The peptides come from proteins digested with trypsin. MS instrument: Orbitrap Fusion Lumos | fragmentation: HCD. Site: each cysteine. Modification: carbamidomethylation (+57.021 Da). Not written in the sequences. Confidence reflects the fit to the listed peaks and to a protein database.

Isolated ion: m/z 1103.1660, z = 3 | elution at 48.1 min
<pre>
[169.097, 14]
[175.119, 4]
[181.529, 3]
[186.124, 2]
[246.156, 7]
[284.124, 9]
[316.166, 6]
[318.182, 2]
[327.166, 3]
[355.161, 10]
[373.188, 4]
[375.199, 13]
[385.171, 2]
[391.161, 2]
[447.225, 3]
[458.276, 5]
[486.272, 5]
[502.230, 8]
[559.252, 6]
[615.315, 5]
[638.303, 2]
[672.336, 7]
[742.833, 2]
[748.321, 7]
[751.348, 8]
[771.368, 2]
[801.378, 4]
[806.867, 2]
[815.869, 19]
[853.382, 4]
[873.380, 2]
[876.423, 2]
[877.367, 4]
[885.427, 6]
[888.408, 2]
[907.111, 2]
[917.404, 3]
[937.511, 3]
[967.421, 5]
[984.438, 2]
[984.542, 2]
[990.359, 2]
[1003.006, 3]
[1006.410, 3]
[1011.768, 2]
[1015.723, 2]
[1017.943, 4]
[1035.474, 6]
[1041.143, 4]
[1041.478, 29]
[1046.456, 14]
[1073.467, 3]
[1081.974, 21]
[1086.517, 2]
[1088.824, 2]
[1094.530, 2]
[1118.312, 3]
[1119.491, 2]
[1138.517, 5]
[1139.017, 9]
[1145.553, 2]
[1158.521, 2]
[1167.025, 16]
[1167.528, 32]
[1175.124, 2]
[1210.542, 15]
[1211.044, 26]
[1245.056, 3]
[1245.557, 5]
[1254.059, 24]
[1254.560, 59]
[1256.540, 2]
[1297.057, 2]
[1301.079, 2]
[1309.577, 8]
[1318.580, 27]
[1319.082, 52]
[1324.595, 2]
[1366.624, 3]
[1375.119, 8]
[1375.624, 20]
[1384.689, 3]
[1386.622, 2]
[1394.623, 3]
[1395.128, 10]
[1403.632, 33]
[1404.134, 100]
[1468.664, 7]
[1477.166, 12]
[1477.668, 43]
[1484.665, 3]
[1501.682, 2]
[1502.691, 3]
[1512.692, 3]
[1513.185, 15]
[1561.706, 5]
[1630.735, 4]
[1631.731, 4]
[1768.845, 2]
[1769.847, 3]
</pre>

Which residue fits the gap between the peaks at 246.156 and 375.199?
The interval measures 129.043 and matches glutamate (E), residue mass 129.043.

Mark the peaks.
175.119 y1, 246.156 y2, 375.199 y3, 748.321 y7, 877.367 y8, 1006.410 y9, 1119.491 y10, 638.303 y11++, 1501.682 y13, 751.348 y13++, 1630.735 y14, 815.869 y14++, 873.380 y15++, 967.421 y17++, 1017.943 y18++, 1046.456 y19++, 1081.974 y20++, 1138.517 y21++, 1167.025 y22++, 1210.542 y23++, 1254.059 y24++, 1318.580 y25++, 1375.119 y26++, 1403.632 y27++, 1477.166 y28++, 1512.692 y29++, 1041.143 y30+++, 284.124 b3, 355.161 b4, 502.230 b5, 559.252 b6, 672.336 b7, 801.378 b8, 888.408 b9, 1145.553 b12, 1386.622 y12-H2O, 1484.665 y13-NH3, 742.833 y13-NH3++, 806.867 y14-H2O++, 1073.467 y20-NH3++, 1158.521 y22-NH3++, 1245.056 y24-H2O++, 1245.557 y24-NH3++, 1309.577 y25-H2O++, 1394.623 y27-H2O++, 1395.128 y27-NH3++, 1468.664 y28-NH3++, 327.166 a4, 169.097 internal PA, 316.166 internal PAF, 318.182 internal FGL, 373.188 internal PAFG, 447.225 internal FGLE, 486.272 internal PAFGL, 615.315 internal PAFGLE, 1139.017 y21++ isotope, 1167.528 y22++ isotope, 1211.044 y23++ isotope, 1254.560 y24++ isotope, 1319.082 y25++ isotope, 1375.624 y26++ isotope, 1404.134 y27++ isotope, 1502.691 y13 isotope, 1631.731 y14 isotope

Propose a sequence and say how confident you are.
ADPAFGLESSGIAGTTSDEPERIEESGNDEAR
Estimated probability: 0.99